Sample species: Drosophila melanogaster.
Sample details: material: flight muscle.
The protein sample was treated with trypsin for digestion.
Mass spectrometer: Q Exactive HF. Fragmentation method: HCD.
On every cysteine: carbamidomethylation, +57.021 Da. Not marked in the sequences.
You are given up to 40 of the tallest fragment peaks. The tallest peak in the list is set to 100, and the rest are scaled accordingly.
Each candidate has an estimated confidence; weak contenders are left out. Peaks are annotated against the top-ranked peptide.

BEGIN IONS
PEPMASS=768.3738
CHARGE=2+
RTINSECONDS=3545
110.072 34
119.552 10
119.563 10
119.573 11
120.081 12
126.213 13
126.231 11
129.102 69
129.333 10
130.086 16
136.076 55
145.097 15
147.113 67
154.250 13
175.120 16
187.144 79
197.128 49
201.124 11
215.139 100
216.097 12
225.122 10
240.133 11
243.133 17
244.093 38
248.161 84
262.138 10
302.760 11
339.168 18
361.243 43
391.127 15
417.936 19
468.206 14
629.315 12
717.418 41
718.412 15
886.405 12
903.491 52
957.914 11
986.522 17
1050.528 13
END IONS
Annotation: 147.113 [y1], 248.161 [y2], 361.243 [y3], 717.418 [y6], 903.491 [y7], 1050.528 [y8], 243.133 [b2], 129.102 [y1-H2O], 130.086 [y1-NH3], 225.122 [b2-H2O], 339.168 [b3-H2O], 468.206 [b4-H2O], 215.139 [a2], 216.097 [internal NE-CO], 244.093 [internal NE], 391.127 [internal NEM(ox)]
Ranked matches:
1. EINEM(ox)WDQIITK, firm
Molecular formula: C67H106N16O23S
Theoretical neutral mass: 1534.7337 Da
Backbone bonds with an ion: 7 of 11
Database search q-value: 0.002
From protein: Spectrin alpha chain (alpha-Spec, P13395)
Protein positions: 1264-1275
Protein's organism: Drosophila melanogaster
Order taken from the database: E1-I2, N3-E4, D7-I9